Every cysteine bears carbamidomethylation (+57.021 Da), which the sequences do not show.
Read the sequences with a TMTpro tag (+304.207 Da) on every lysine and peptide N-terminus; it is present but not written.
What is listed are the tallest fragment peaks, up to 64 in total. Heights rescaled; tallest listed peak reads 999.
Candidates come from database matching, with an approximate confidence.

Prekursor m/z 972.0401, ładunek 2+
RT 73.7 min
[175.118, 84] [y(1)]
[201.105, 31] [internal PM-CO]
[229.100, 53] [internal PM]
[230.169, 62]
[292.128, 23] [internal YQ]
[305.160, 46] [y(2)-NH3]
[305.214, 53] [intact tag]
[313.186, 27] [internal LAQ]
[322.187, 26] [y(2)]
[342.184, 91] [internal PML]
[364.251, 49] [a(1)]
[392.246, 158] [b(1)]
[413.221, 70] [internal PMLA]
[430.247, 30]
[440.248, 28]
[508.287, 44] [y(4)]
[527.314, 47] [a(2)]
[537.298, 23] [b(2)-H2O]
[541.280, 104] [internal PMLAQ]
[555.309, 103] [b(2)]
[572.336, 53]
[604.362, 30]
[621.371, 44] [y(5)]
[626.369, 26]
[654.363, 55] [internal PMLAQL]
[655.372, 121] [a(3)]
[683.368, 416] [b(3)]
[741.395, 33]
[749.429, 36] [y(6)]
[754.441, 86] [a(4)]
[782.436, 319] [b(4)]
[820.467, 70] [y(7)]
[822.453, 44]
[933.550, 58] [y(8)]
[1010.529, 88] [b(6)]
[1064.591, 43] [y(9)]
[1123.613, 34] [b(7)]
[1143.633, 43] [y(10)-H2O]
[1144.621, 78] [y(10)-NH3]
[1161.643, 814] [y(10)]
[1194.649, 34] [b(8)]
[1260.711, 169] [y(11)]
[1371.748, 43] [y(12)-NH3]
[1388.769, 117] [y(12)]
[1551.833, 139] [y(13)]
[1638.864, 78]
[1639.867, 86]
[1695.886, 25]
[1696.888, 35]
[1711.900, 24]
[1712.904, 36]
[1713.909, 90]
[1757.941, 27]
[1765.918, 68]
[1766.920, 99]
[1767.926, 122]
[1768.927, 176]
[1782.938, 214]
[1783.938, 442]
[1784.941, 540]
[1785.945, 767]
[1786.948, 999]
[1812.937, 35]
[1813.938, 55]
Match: SYQVPMLAQLSVFR
Confidence in the match: 99%
PTMs: only the fixed ones
Elemental formula: C83[13C]7H144N20[15N]2O23S
Mass error: -0.7 ppm
Explained intensity: 48%
Bonds covered: 12 of 13
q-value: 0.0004
Protein match: Glia-derived nexin (SERPINE2, P07093)
Neutral mass: 1942.066 Da
Order not shown by the fragments: S11-V12

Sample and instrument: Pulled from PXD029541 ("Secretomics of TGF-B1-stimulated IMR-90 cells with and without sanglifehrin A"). The sample was prepared from Homo sapiens. Experimental condition: strain: IMR-90; material: lung fibroblast culture supernatant (secretome); method: TMT multiplexed, Orbitrap Fusion Lumos; extract: tryptic peptides. The protease used was trypsin.